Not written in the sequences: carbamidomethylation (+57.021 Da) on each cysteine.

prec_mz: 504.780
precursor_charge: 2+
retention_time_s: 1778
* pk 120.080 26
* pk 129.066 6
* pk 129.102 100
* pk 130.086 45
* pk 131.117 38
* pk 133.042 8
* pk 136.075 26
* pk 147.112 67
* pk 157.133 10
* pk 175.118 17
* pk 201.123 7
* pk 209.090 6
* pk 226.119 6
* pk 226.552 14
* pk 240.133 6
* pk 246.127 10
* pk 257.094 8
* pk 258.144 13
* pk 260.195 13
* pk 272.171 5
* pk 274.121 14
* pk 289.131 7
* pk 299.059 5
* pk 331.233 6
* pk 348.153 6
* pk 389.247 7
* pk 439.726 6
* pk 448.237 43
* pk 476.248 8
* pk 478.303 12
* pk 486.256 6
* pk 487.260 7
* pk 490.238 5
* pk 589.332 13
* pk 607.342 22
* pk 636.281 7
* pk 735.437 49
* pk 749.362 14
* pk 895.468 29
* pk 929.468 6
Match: LCKEFALK (high)
Modified residues: only the fixed ones
Elemental formula: C46H77N11O12S
Monoisotopic mass: 1007.5474 Da
Backbone bonds with an ion: 7 of 7
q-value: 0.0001
Protein match: Isoleucine--tRNA ligase (ileS, Q9XDB4)
Position in protein: 124-131
Protein's organism: Fervidobacterium pennivorans
Observed mass: 1007.545 Da
Residues whose order the peaks leave open: none
Peak annotations: y1 +K = 147.112, y2 +L = 260.195, y3 +A = 331.233, y4 +F = 478.303, y5 +E = 607.342, y6 +K = 735.437, y7 +C = 895.468, y7++ = 448.237, b2 +LC = 274.121, b6 = 749.362, y1-H2O = 129.102, y1-NH3 = 130.086, y5-H2O = 589.332, y7-NH3++ = 439.726, a2 = 246.127, KE-H2O internal = 240.133, KE internal = 258.144, CK internal = 289.131, EFA internal = 348.153, KEFA internal = 476.248, Imm-F = 120.080, Imm-C(cam) = 133.042

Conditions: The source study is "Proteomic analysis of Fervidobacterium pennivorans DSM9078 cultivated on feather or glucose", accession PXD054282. In terms of species, the sample is from Fervidobacterium pennivorans DSM 9078. Sample details: strain: DSM 9078; genome: CP003260. Enzyme: trypsin. MS instrument: Orbitrap Exploris 480.